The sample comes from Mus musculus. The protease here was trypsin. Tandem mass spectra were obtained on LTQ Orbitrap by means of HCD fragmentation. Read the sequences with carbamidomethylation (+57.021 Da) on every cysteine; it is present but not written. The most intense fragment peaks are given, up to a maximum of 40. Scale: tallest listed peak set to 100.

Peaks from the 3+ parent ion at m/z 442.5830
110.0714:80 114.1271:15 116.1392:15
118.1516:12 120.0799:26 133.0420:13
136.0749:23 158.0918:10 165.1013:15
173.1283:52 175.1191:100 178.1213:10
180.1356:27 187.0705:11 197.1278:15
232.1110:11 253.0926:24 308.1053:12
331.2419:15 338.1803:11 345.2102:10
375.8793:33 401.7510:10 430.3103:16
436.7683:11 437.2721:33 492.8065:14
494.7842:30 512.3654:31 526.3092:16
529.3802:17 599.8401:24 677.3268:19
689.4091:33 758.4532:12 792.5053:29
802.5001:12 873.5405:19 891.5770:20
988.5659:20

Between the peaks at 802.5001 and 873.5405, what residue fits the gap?
Spacing 71.0404 -> alanine (A), residue mass 71.0371.

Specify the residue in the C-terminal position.
R, that is, arginine.

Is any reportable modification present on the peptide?
Reportable modification: yes; dimethylation on K10.

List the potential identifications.
* SLHDALCVVK(+28.03)R (90%)

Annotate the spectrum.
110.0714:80 [immonium H] 114.1271:15 [none] 116.1392:15 [none]
118.1516:12 [none] 120.0799:26 [none] 133.0420:13 [immonium C(cam)]
136.0749:23 [none] 158.0918:10 [y1-NH3] 165.1013:15 [none]
173.1283:52 [a2] 175.1191:100 [y1] 178.1213:10 [none]
180.1356:27 [none] 187.0705:11 [internal DA] 197.1278:15 [none]
232.1110:11 [none] 253.0926:24 [internal HD] 308.1053:12 [none]
331.2419:15 [y2] 338.1803:11 [b3] 345.2102:10 [y5^2]
375.8793:33 [y9^3] 401.7510:10 [y6^2] 430.3103:16 [y3]
436.7683:11 [none] 437.2721:33 [y7^2] 492.8065:14 [none]
494.7842:30 [y8^2] 512.3654:31 [y4-NH3] 526.3092:16 [none]
529.3802:17 [y4] 599.8401:24 [none] 677.3268:19 [none]
689.4091:33 [y5] 758.4532:12 [none] 792.5053:29 [none]
802.5001:12 [y6] 873.5405:19 [y7] 891.5770:20 [none]
988.5659:20 [y8]